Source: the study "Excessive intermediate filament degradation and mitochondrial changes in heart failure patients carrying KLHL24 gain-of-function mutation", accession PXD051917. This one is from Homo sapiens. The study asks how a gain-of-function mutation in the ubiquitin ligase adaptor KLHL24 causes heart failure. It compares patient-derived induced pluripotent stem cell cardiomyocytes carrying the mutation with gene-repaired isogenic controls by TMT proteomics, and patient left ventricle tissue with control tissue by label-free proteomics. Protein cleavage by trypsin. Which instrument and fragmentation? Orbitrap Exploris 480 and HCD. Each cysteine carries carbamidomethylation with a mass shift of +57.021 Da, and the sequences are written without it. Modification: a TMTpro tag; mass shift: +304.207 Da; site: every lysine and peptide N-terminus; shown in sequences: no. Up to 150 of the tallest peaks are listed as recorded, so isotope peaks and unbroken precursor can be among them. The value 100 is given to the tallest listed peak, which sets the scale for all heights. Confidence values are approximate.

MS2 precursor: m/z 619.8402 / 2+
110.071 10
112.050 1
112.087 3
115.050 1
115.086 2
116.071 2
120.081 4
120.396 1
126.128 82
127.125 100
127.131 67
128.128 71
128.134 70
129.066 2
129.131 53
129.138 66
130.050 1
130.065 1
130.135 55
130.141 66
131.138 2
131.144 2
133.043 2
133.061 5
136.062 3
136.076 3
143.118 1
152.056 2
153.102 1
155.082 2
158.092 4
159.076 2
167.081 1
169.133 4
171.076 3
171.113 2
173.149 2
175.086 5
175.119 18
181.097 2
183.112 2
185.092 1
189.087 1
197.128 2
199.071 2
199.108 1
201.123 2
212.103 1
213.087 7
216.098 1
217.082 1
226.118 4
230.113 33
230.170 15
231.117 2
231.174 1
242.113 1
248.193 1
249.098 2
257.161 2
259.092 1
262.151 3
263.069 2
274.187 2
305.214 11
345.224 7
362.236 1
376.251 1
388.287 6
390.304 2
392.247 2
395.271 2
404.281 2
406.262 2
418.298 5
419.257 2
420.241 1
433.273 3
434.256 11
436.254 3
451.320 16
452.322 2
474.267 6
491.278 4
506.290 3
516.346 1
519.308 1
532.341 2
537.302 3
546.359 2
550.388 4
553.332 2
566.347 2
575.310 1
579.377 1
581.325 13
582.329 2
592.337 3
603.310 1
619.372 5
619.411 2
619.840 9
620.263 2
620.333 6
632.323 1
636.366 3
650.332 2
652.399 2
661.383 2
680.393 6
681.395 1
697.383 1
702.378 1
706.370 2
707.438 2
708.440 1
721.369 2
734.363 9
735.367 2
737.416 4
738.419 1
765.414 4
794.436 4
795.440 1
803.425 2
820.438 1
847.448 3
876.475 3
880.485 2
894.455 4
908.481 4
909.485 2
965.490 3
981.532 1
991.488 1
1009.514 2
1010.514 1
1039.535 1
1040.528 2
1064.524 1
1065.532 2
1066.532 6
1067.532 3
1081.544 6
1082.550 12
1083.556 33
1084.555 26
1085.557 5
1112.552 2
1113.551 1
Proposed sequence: MTVEEAVR (0.90)
Elemental formula: C46[13C]7H92N12[15N]2O17S
Calculated monoisotopic mass: 1237.6661 Da
Mass error: -0.2 ppm
Share of listed intensity explained: 63%
Protein match: Dystonin (DST, Q03001)
Residues: 1794-1801
Measured neutral mass: 1237.666 Da
What each peak is: 127.125 reporter ion | 126.128 reporter ion | 128.128 reporter ion | 128.134 reporter ion | 127.131 reporter ion | 130.141 reporter ion | 129.138 reporter ion | 130.135 reporter ion | 129.131 reporter ion | 175.119 y1 | 305.214 cleaved tag | 619.840 parent²⁺ | 345.224 y3 | 474.267 y4 | 894.455 b5 | 765.414 b4 | 737.416 a4 | 158.092 y1-NH3 | 636.366 b3 | 112.087 imm. R-NH3 | 537.302 b2 | 965.490 b6 | 436.254 b1 | 131.138 reporter ion | 803.425 y7 | 131.144 reporter ion | 257.161 y2-NH3 | 274.187 y2 | 603.310 y5 | 738.419 a4+i | 702.378 y6